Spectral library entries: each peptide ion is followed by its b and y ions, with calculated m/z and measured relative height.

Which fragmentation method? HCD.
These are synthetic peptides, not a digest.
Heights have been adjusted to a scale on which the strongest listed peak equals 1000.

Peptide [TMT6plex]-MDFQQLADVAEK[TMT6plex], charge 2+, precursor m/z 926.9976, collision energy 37
361.211; 240 "b1"
376.276; 610 "y1"
476.238; 1000 "b2"
505.318; 320 "y2"
576.355; 460 "y3"
623.306; 290 "b3"
675.424; 630 "y4"
751.365; 460 "b4"
790.451; 280 "y5"
861.488; 400 "y6"
879.423; 600 "b5"
974.572; 260 "y7"
992.507; 310 "b6"
1063.544; 180 "b7"
1102.631; 140 "y8"
1178.571; 630 "b8"
1230.689; 80 "y9"
1277.640; 170 "b9"
1348.677; 120 "b10"
1377.758; 140 "y10"
1477.719; 100 "b11"
1492.785; 70 "y11"

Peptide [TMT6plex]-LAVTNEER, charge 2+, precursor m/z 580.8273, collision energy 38
175.119; 1000 "y1"
304.162; 970 "y2"
343.254; 400 "b1"
414.291; 410 "b2"
433.204; 50 "y3"
513.360; 440 "b3"
547.247; 40 "y4"
614.407; 210 "b4"
648.295; 90 "y5"
728.450; 300 "b5"
747.363; 130 "y6"
818.400; 410 "y7"
857.493; 480 "b6"
986.536; 190 "b7"

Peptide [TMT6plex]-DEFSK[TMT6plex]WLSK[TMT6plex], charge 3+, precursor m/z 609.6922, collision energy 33
345.197; 630 "b1"
376.276; 440 "y1"
463.308; 1000 "y2"
474.240; 500 "b2"
533.303; 770 "b5++"
560.368; 200 "y5++"
576.392; 680 "y3"
603.884; 260 "y6++"
621.308; 240 "b3"
626.342; 670 "b6++"
677.418; 430 "y7++"
682.884; 560 "b7++"
708.340; 120 "b4"
726.400; 240 "b8++"
741.940; 460 "y8++"
762.471; 450 "y4"

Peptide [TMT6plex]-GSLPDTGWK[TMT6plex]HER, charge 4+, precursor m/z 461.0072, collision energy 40
175.119; 290 "y1"
221.114; 20 "y3++"
287.192; 210 "b1"
304.162; 60 "y2"
347.865; 10 "y6+++"
374.224; 1000 "b2"
399.743; 90 "y4++"
441.220; 80 "y3"
452.240; 10 "y9+++"
487.308; 540 "b3"
492.782; 60 "y5++"
513.289; 20 "b10+++"
521.293; 180 "y6++"
571.817; 260 "y7++"
629.331; 160 "y8++"
677.857; 50 "y9++"
699.387; 120 "b5"

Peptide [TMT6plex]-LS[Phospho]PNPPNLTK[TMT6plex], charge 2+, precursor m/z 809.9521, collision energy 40
343.254; 540 "b1"
376.276; 550 "y1"
401.255; 30 "y5++"
449.782; 220 "y6++"
477.323; 360 "y2"
510.253; 60 "b2"
590.407; 170 "y3"
704.450; 130 "y4"
721.348; 80 "b4"
801.503; 390 "y5"
898.556; 1000 "y6"
1012.599; 50 "y7"
1109.652; 100 "y8"

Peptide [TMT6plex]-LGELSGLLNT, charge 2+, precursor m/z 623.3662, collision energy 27
120.066; 20 "y1"
234.108; 210 "y2"
343.254; 10 "b1"
347.193; 40 "y3"
529.318; 50 "b3"
642.402; 90 "b4"
729.434; 90 "b5"
786.456; 520 "b6"
899.540; 1000 "b7"
1012.624; 760 "b8"
1126.667; 20 "b9"

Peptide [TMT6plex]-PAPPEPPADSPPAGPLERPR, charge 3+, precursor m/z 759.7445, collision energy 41
175.119; 80 "y1"
272.172; 160 "y2"
398.260; 900 "b2"
412.741; 30 "y7++"
428.273; 70 "y3"
495.313; 110 "b3"
496.785; 200 "y9++"
545.312; 230 "y10++"
588.828; 270 "y11++"
721.408; 1000 "b5"
730.386; 60 "y14++"
767.452; 80 "y6"
778.913; 170 "y15++"
818.461; 50 "b6"
824.474; 90 "y7"
895.511; 100 "y8"
940.487; 50 "y18++"
992.564; 400 "y9"
1089.616; 170 "y10"
1101.578; 80 "b9"
1176.648; 210 "y11"
1188.610; 50 "b10"
1362.712; 50 "y13"
1459.765; 40 "y14"
1556.818; 40 "y15"

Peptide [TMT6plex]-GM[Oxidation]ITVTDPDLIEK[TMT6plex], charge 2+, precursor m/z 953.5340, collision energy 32
287.192; 63 "b1"
376.276; 381 "y1"
434.227; 79 "b2"
505.318; 238 "y2"
547.311; 48 "b3"
618.402; 111 "y3"
648.359; 79 "b4"
731.486; 270 "y4"
747.427; 79 "b5"
846.513; 32 "y5"
848.475; 48 "b6"
943.566; 1000 "y6"
963.502; 286 "b7"
1058.593; 95 "y7"
1159.641; 159 "y8"
1175.582; 63 "b9"
1258.709; 63 "y9"
1288.666; 32 "b10"
1359.757; 79 "y10"
1472.841; 32 "y11"